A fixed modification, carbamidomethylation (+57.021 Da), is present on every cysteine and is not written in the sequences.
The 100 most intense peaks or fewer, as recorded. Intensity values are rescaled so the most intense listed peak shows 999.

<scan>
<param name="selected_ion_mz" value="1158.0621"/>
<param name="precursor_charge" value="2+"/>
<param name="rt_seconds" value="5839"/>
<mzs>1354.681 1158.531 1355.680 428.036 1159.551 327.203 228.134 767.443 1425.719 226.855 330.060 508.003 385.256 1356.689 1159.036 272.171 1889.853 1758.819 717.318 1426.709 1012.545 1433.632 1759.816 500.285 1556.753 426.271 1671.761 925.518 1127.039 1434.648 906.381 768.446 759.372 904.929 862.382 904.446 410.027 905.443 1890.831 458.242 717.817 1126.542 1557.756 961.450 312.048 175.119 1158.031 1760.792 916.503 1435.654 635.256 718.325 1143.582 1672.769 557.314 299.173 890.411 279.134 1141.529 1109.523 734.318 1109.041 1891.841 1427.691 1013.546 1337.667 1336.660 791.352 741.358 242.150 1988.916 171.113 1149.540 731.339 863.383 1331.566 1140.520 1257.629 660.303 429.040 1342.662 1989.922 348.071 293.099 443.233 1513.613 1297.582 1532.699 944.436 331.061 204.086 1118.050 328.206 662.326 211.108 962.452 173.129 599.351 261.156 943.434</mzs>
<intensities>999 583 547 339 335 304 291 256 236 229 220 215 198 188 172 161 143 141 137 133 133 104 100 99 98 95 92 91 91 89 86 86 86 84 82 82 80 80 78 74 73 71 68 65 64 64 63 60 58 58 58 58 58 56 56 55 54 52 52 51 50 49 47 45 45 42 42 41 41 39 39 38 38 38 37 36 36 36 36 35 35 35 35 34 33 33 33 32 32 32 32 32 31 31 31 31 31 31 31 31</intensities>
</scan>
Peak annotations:
| m/z | ion |
|---|---|
| 171.113 | int AV |
| 175.119 | y1 |
| 211.108 | b2-NH3 |
| 228.134 | b2 |
| 272.171 | y2 |
| 327.203 | b3 |
| 328.206 | b3 isotope |
| 385.256 | y3 |
| 426.271 | b4 |
| 458.242 | int QVVM |
| 500.285 | y4 |
| 557.314 | b5 |
| 599.351 | y5 |
| 741.358 | b7-H2O |
| 759.372 | b7 |
| 767.443 | y7 |
| 768.446 | y7 isotope |
| 890.411 | b8 |
| 925.518 | y9 |
| 943.434 | b9-H2O |
| 944.436 | b9-H2O isotope |
| 961.450 | b9 |
| 962.452 | b9 isotope |
| 1012.545 | y10 |
| 1013.546 | y10 isotope |
| 1143.582 | y11 |
| 1149.540 | parent-NH3^2+ |
| 1257.629 | y12 |
| 1336.660 | y13-H2O |
| 1337.667 | y13-NH3 |
| 1354.681 | y13 |
| 1355.680 | y13 isotope |
| 1356.689 | y13 2nd isotope |
| 1425.719 | y14 |
| 1556.753 | y15 |
| 1557.756 | y15 isotope |
| 1758.819 | y17 |
| 1759.816 | y17 isotope |
| 1889.853 | y18 |
| 1988.916 | y19 |
| 1989.922 | y19 isotope |
ID: VQVVMSDMAPNMSGTPAVDIPR - very high
Modifications: none
Formula: C97H163N27O32S3
Theoretical neutral mass: 2314.1120 Da
Precursor mass error: -1.0 ppm
Measured neutral mass: 2314.110 Da

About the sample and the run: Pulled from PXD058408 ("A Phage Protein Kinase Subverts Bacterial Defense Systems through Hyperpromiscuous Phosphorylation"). Sample source (organism): Escherichia coli. The study asks how the T7 phage kinase (T7K, gene 0.7) counteracts bacterial defences, using phosphoproteomics of E. coli infected with wild-type T7 and kinase mutants, other phages, or carrying defence systems. The design includes uninfected controls, kinase knockout and catalytic-dead T7 mutants, time courses, and three biological replicates per infection state. Sample details: material: cells. The digest was prepared with trypsin. The peptide ions were fragmented by HCD.